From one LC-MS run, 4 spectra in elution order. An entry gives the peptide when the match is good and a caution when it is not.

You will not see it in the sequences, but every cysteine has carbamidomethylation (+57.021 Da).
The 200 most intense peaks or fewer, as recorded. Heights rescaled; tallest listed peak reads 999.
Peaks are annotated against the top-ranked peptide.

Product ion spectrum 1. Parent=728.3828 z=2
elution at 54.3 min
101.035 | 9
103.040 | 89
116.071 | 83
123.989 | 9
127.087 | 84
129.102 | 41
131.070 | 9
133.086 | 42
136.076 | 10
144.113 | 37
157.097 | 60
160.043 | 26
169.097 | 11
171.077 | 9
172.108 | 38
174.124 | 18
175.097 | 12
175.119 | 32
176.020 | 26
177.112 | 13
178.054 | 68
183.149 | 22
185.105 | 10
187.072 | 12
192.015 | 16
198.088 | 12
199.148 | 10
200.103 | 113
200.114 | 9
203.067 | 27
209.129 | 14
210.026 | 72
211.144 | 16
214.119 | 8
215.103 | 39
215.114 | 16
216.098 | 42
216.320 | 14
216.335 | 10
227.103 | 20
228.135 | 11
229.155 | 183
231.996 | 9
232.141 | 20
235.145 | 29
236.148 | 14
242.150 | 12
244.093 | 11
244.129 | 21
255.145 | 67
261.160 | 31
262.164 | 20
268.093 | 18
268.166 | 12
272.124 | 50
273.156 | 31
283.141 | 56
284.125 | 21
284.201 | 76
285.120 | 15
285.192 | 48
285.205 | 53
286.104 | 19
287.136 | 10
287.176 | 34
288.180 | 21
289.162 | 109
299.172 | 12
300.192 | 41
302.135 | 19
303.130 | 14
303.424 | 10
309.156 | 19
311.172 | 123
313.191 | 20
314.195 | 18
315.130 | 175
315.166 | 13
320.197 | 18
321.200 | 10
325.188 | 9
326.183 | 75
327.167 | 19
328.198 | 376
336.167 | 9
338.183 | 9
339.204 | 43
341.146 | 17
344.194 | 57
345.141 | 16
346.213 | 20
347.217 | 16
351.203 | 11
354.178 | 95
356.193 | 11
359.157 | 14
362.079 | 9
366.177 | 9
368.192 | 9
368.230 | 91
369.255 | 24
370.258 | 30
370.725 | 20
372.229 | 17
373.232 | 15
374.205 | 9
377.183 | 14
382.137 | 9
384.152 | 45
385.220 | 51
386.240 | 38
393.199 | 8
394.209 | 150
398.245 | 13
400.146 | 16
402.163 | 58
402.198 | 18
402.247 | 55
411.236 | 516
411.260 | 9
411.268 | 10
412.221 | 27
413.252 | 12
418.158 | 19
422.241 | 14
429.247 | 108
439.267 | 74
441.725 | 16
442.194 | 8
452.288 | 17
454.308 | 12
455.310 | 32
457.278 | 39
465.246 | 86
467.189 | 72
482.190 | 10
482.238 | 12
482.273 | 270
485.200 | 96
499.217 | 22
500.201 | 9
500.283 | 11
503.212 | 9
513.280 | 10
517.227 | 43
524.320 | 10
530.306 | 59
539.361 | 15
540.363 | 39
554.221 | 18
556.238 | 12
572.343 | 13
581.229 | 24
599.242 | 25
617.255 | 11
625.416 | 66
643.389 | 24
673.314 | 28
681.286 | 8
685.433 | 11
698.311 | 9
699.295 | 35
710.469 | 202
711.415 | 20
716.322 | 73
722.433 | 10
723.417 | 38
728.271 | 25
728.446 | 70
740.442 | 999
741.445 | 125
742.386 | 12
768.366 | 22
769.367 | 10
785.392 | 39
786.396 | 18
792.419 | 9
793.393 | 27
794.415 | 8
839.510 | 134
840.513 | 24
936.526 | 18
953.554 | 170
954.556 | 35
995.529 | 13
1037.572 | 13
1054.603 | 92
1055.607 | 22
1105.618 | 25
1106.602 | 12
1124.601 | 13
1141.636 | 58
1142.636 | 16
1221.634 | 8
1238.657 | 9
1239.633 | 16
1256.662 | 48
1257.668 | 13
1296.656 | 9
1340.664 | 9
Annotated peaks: y1 +R = 175.119; y2 +G = 232.141; y3 +G = 289.162; y4 +L = 402.247; y5 +Q = 530.306; y6 +I = 643.389; y7 +P = 740.442; y7++ = 370.725; y8 +V = 839.510; y9 +N = 953.554; y10 +T = 1054.603; y11 +S = 1141.636; y12 +D = 1256.662; b1 +(carb)-G = 101.035; b2 +V = 200.103; b3 +D = 315.130; b4 +S = 402.163; b5 +T = 503.212; b6 +N = 617.255; b7 +V = 716.322; y2-NH3 = 215.114; y4-NH3 = 385.220; y5-NH3 = 513.280; y7-NH3 = 723.417; y9-NH3 = 936.526; y10-NH3 = 1037.572; y11-NH3 = 1124.601; y12-H2O = 1238.657; y12-NH3 = 1239.633; b4-H2O = 384.152; b5-H2O = 485.200; b6-H2O = 599.242; b7-H2O = 698.311; b7-NH3 = 699.295; a2 = 172.108; a3 = 287.136; LGG internal = 228.135; VDS-H2O internal = 284.125; STN-H2O internal = 285.120; QLG internal = 299.172; VDS internal = 302.135; STN internal = 303.130; NVP internal = 311.172; TNV internal = 315.166; PIQ internal = 339.204; QLGG internal = 356.193; STNV internal = 402.198; TNVP internal = 412.221; DSTN internal = 418.158; PIQL internal = 452.288; y7 13C = 741.445; y8 13C = 840.513; y9 13C = 954.556; y10 13C = 1055.607; y11 13C = 1142.636; y12 13C = 1257.668
Candidates, best first:
  (carb)-GVDSTNVPIQLGGR	good, 85%
Elemental formula: C60H102N20O22; Monoisotopic mass: 1454.7478 Da; Cleavages seen: 13 of 13; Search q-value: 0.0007; Measured neutral mass: 1454.751 Da

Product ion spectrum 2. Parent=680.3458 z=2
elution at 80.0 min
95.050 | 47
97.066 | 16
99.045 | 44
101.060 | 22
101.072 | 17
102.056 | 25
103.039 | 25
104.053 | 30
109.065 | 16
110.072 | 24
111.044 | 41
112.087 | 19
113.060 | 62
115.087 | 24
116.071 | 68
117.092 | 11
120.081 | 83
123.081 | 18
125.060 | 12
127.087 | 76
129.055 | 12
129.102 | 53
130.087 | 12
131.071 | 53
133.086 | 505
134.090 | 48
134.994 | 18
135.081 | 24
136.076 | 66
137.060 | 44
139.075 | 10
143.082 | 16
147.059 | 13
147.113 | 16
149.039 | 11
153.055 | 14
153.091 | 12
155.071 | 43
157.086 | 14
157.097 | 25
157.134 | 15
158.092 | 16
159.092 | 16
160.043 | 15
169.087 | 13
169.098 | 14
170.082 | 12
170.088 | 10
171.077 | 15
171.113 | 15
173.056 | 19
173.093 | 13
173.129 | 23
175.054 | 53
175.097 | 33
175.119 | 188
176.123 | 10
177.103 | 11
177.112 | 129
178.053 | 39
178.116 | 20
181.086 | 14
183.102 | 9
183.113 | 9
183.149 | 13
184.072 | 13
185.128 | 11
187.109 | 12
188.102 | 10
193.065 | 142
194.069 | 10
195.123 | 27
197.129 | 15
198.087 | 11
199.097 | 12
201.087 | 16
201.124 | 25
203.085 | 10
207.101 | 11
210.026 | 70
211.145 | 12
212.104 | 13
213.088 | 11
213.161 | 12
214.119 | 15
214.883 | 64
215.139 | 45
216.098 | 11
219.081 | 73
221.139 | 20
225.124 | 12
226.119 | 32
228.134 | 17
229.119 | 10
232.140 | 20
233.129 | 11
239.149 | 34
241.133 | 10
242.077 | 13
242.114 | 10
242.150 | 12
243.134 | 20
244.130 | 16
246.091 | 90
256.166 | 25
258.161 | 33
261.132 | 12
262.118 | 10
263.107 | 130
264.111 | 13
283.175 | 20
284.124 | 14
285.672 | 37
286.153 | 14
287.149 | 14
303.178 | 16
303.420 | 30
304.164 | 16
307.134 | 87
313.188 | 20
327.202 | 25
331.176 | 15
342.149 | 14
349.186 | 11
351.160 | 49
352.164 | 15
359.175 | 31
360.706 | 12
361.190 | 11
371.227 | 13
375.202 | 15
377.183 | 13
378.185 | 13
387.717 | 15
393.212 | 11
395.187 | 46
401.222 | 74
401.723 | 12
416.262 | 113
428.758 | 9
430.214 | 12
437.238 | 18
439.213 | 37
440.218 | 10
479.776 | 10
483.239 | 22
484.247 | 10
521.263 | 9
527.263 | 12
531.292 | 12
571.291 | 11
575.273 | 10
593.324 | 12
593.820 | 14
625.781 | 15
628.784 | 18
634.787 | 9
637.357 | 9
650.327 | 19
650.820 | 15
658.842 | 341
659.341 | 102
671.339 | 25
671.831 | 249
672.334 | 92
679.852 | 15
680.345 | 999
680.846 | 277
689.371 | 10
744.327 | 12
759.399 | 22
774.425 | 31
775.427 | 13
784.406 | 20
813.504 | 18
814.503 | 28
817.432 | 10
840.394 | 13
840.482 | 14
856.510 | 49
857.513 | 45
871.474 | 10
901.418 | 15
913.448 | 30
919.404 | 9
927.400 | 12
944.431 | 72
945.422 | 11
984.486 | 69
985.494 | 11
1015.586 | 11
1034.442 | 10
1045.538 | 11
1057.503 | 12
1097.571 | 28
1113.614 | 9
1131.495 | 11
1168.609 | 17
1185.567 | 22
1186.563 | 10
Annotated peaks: y1 +R = 175.119; y2 +Q = 303.178; y3 +L = 416.262; y4 +D = 531.292; y6++ +NR = 401.222; y10++ = 593.324; b1 +(carb)-M = 175.054; b2 +A = 246.091; b3 +L = 359.175; b4 +A = 430.214; b8 = 944.431; b9 +L = 1057.503; b10 +Q = 1185.567; y1-NH3 = 158.092; y2-NH3 = 286.153; y6-NH3 = 784.406; y7-NH3 = 913.448; y8-NH3 = 984.486; y9-NH3 = 1097.571; y10-NH3 = 1168.609; b8-NH3 = 927.400; a1 = 147.059; a3 = 331.176; p-H2O++ = 671.339; p-NH3++ = 671.831; p++ = 680.345; ALA internal = 256.166; imm Q = 101.072; imm E = 102.056; imm M = 104.053; imm R-NH3 = 112.087; y1 13C = 176.123; y6++ 13C = 401.723; y10++ 13C = 593.820; p-NH3++ 13C = 672.334; p++ 13C = 680.846; y8-NH3 13C = 985.494; b10 13C = 1186.563
Candidates, best first:
  (carb)-MALAENRDLQR	good, 85%
Elemental formula: C54H94N20O19S; Monoisotopic mass: 1358.6725 Da; Cleavages seen: 9 of 10; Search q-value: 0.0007; Measured neutral mass: 1358.677 Da

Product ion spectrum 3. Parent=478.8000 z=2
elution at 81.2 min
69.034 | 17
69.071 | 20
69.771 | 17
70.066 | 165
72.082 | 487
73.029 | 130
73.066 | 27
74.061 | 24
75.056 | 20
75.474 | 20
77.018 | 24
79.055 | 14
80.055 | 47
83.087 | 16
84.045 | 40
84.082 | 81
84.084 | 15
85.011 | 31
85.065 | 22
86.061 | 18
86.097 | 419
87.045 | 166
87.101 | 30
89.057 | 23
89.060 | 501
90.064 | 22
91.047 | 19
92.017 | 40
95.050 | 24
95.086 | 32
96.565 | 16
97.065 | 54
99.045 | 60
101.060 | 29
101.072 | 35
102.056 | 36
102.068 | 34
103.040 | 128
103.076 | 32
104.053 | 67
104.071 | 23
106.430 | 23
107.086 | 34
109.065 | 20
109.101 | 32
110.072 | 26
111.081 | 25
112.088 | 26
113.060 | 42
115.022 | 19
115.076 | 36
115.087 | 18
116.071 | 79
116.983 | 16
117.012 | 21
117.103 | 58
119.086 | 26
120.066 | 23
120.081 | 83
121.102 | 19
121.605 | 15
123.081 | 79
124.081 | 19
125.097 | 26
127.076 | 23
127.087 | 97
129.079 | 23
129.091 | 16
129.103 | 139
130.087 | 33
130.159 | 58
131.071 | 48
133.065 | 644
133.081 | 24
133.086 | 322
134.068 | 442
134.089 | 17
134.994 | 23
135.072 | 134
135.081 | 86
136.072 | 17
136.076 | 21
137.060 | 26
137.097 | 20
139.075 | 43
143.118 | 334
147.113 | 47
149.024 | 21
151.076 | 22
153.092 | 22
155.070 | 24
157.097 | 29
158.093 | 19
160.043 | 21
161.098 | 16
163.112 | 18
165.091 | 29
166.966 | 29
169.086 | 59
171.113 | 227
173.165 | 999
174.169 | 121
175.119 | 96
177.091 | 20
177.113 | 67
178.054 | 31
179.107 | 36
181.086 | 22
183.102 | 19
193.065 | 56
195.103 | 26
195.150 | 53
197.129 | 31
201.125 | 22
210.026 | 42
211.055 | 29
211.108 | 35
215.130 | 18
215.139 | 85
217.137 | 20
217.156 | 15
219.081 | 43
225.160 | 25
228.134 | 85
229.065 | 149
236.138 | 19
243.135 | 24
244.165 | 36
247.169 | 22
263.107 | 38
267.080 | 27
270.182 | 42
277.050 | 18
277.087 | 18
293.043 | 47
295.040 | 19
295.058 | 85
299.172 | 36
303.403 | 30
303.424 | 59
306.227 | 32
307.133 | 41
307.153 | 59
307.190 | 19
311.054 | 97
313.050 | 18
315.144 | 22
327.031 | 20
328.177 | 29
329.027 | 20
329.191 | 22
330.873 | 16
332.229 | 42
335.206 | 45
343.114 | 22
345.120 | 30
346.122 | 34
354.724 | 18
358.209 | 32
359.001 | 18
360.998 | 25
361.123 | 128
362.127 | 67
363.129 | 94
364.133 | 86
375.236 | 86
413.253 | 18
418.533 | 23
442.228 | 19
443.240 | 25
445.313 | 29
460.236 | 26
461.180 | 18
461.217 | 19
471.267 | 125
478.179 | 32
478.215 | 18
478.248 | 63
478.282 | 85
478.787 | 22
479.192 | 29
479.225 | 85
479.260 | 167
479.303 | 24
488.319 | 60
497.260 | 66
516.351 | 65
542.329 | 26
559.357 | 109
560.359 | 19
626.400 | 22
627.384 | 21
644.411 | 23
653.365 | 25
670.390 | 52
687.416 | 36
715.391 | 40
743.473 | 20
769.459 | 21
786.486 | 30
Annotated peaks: y1 +K = 147.113; y3 +GK(carb) = 375.236; y4 +I = 488.319; y5 +A = 559.357; y6 +Q = 687.416; y7 +V = 786.486; b2 +GI = 171.113; b3 +V = 270.182; y1-H2O = 129.103; y1-NH3 = 130.087; y3-NH3 = 358.209; y5-NH3 = 542.329; y6-NH3 = 670.390; y7-NH3 = 769.459; a2 = 143.118; VQA internal = 299.172; AIGK(carb) internal = 413.253; imm V = 72.082; imm Q-NH3 = 84.045; imm K-NH3 = 84.082; imm L/I = 86.097; imm Q = 101.072; imm L/I 13C = 87.101; y5 13C = 560.359
Candidates, best first:
  GIVQAIGK(carb)K	fair, 75%
Measured neutral mass: 955.585 Da

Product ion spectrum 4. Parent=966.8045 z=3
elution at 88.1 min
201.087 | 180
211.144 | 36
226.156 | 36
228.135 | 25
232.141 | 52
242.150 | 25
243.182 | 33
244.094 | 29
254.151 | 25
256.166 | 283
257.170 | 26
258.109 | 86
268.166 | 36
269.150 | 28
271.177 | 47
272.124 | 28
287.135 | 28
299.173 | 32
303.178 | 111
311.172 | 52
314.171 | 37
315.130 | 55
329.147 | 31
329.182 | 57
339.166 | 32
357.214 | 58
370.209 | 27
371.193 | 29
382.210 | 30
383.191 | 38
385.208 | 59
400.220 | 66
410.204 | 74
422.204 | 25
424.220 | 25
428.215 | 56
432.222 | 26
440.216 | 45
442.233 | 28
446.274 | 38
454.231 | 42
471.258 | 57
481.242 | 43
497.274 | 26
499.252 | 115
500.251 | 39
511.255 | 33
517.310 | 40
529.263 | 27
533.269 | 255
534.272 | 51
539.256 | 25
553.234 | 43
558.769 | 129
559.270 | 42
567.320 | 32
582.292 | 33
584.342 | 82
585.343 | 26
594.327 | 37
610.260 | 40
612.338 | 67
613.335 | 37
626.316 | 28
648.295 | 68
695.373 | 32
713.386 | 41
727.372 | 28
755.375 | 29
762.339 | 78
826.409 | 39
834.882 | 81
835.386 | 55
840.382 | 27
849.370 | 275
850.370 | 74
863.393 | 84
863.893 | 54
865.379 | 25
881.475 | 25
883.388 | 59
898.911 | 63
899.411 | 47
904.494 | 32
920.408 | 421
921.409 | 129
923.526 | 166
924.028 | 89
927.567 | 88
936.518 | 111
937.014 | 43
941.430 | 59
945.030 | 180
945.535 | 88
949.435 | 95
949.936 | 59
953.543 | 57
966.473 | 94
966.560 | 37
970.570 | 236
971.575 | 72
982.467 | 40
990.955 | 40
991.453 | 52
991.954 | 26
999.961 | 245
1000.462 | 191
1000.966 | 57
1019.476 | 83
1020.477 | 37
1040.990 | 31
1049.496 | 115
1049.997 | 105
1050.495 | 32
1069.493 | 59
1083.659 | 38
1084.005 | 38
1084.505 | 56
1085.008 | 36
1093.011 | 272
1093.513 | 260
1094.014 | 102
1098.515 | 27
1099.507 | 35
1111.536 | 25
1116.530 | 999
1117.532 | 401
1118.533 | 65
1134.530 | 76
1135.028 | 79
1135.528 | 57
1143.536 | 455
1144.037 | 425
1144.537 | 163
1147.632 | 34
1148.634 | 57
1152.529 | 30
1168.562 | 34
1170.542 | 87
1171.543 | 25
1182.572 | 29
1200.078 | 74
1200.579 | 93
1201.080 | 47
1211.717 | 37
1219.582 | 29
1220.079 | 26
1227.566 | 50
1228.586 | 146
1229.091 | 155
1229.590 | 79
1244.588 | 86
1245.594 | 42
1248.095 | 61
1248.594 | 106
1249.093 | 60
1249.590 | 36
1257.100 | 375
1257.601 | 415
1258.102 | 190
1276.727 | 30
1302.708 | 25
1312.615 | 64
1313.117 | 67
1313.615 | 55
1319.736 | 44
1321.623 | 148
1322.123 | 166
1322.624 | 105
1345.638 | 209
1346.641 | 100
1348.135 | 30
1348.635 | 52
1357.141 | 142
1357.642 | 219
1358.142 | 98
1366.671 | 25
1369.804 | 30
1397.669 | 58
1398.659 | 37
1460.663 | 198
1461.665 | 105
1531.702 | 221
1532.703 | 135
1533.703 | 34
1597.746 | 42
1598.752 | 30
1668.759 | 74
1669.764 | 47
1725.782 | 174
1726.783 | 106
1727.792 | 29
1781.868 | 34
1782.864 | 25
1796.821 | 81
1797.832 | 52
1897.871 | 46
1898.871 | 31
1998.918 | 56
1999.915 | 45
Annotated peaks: y2 +GR = 232.141; y3 +A = 303.178; y4 +E = 432.222; y5 +T = 533.269; y6 +D = 648.295; y7 +N = 762.339; y8 +S = 849.370; y9 +A = 920.408; y10 +V = 1019.476; y11 +P = 1116.530; y11++ = 558.769; y12 +Q = 1244.588; y13 +T = 1345.638; y14 +D = 1460.663; y15 +A = 1531.702; y16 +H = 1668.759; y16++ = 834.882; y17 +G = 1725.782; y17++ = 863.393; y18 +A = 1796.821; y18++ = 898.911; y19 +T = 1897.871; y19++ = 949.435; y20 +T = 1998.918; y20++ = 999.961; y21++ +V = 1049.496; y22++ +S = 1093.011; y23++ +T = 1143.536; y24++ +L = 1200.078; y25++ +G = 1228.586; y26++ +G = 1257.100; y27++ +E = 1321.623; y28++ +A = 1357.141; b3 +ALA = 256.166; b4 +E = 385.208; b5 +G = 442.233; b6 +G = 499.252; b7 +L = 612.338; b8 +T = 713.386; b19 = 1781.868; y11-H2O = 1098.515; y11-NH3 = 1099.507; y12-NH3 = 1227.566; y20-H2O++ = 990.955; y21-NH3++ = 1040.990; y22-NH3++ = 1084.505; y23-H2O++ = 1134.530; y25-H2O++ = 1219.582; y26-H2O++ = 1248.095; y26-NH3++ = 1248.594; y27-H2O++ = 1312.615; y28-H2O++ = 1348.135; b5-H2O = 424.220; b6-H2O = 481.242; b7-H2O = 594.327; b8-H2O = 695.373; b10-H2O = 881.475; a4 = 357.214; a6 = 471.258; a7 = 584.342; p+++ = 966.473; AE internal = 201.087; GGL internal = 228.135; EGG internal = 244.094; AEG internal = 258.109; PVA internal = 268.166; LAE internal = 314.171; AEGG internal = 315.130; GGLT internal = 329.182; LAEG internal = 371.193; b3 13C = 257.170; y5 13C = 534.272; y11++ 13C = 559.270; a7 13C = 585.343; y16++ 13C = 835.386; y8 13C = 850.370; y17++ 13C = 863.893; y18++ 13C = 899.411; y9 13C = 921.409; y19++ 13C = 949.936; y20-H2O++ 13C = 991.453; y20-H2O++ 13C2 = 991.954; y20++ 13C = 1000.462; y20++ 13C2 = 1000.966; y10 13C = 1020.477; y21++ 13C = 1049.997; y21++ 13C2 = 1050.495; y22-NH3++ 13C = 1085.008; y22++ 13C = 1093.513; y22++ 13C2 = 1094.014; y11 13C = 1117.532; y11 13C2 = 1118.533; y23-H2O++ 13C = 1135.028; y23-H2O++ 13C2 = 1135.528; y23++ 13C = 1144.037; y23++ 13C2 = 1144.537; y24++ 13C = 1200.579; y24++ 13C2 = 1201.080; y25-H2O++ 13C = 1220.079; y25++ 13C = 1229.091; y25++ 13C2 = 1229.590; y12 13C = 1245.594; y26-NH3++ 13C = 1249.093; y26-NH3++ 13C2 = 1249.590; y26++ 13C = 1257.601; y26++ 13C2 = 1258.102; y27-H2O++ 13C = 1313.117; y27-H2O++ 13C2 = 1313.615; y27++ 13C = 1322.123; y27++ 13C2 = 1322.624; y13 13C = 1346.641; y28-H2O++ 13C = 1348.635; y28++ 13C = 1357.642; y28++ 13C2 = 1358.142; y14 13C = 1461.665; y15 13C = 1532.703; y15 13C2 = 1533.703; y16 13C = 1669.764; y17 13C = 1726.783; y17 13C2 = 1727.792; b19 13C = 1782.864; y18 13C = 1797.832; y19 13C = 1898.871; y20 13C = 1999.915
Candidates, best first:
  ALAEGGLTSVTTAGHADTQPVASNDTEAGR with an M+1 precursor	firm, 99%
Elemental formula: C118H193N37O48; Monoisotopic mass: 2896.3799 Da; Cleavages seen: 27 of 29; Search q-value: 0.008; Measured neutral mass: 2897.392 Da (M+1 peak)

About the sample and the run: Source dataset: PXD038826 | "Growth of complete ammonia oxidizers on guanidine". The specimen is from Candidatus Nitrospira inopinata. The peptides come from proteins digested with trypsin. MS/MS on Q Exactive HF, fragmentation by HCD.